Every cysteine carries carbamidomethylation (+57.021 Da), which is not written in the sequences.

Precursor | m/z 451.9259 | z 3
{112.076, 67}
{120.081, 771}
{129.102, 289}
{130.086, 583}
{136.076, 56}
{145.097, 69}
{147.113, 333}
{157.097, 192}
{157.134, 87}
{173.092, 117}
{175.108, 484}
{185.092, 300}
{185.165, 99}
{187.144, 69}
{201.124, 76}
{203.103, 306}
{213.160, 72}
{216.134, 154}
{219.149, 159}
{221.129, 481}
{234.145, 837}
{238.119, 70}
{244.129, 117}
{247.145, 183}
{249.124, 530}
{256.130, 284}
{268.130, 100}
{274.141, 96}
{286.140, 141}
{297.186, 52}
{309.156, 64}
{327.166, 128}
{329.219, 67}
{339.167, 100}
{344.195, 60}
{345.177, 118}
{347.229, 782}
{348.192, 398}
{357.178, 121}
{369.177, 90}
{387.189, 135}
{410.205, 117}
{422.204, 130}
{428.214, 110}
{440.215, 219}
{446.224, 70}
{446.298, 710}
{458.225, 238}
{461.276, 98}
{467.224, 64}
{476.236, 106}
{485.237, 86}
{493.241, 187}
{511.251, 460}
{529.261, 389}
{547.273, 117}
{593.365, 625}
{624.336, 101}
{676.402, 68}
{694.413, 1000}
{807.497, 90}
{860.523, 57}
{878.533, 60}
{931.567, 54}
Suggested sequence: TTTTAAITFVLSK, secure
Modified residues: none | Formula: C61H104N14O20 | Calculated monoisotopic mass: 1352.7551 Da | Precursor error: +0.5 ppm | Share of listed intensity explained: 81% | Cleavages seen: 9 of 12 | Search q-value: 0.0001 | Protein: Elongation factor Tu (tuf, A0A857DGL7) | Protein positions: 26-38 | Taxon: Dehalobacter restrictus | Precursor neutral mass: 1352.756 Da
Matched peaks: 147.113 y1; 234.145 y2; 347.229 y3; 446.298 y4; 593.365 y5; 297.186 y5^2; 694.413 y6; 807.497 y7; 878.533 y8; 203.103 b2; 476.236 b5; 547.273 b6; 129.102 y1-H2O; 130.086 y1-NH3; 216.134 y2-H2O; 329.219 y3-H2O; 676.402 y6-H2O; 860.523 y8-H2O; 931.567 y9-H2O; 185.092 b2-H2O; 286.140 b3-H2O; 387.189 b4-H2O; 458.225 b5-H2O; 529.261 b6-H2O; 175.108 a2; 145.097 TA-CO internal; 173.092 TA internal; 185.165 VL-CO internal; 201.124 LS internal; 213.160 VL internal; 219.149 FV-CO internal; 221.129 TF-CO internal; 244.129 TAA internal; 247.145 FV internal; 249.124 TF internal; 256.130 TTA-H2O internal; 274.141 TTA internal; 345.177 TTAA internal; 348.192 TFV internal; 461.276 ITFV internal; 120.081 immonium F

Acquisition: Species: Dehalobacter restrictus. Proteins were subjected to digestion with trypsin. Mass spectrometer Orbitrap Exploris 480, fragmentation HCD.